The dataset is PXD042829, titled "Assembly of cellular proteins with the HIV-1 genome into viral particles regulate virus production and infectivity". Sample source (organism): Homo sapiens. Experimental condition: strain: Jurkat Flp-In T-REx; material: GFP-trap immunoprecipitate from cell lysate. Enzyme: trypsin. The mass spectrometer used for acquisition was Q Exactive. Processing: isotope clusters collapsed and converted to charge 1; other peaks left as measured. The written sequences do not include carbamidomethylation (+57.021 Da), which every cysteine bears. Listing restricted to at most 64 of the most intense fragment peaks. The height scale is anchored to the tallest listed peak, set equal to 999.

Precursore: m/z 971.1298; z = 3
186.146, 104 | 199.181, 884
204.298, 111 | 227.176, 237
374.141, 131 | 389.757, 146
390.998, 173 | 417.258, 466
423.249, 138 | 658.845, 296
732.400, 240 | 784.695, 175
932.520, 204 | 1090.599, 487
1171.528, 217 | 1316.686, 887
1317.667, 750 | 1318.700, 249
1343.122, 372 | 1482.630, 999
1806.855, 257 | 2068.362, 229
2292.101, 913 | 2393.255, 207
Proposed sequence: LIDDYGVEEEPAELPEGTSLTVDNKR with a sodium ion in place of a proton (+21.982 Da) (unlocalised) (confidence 0.40) / other (confidence 0.60)
Precursor neutral mass: 2910.368 Da
What each peak is: 1482.630: b13, 2292.101: y21, 1316.686: y12, 199.181: a2, 1090.599: y10, 417.258: y3, 1343.122: y24^2, 658.845: y12^2, 732.400: y6, 227.176: b2, 932.520: y8, 423.249: y7^2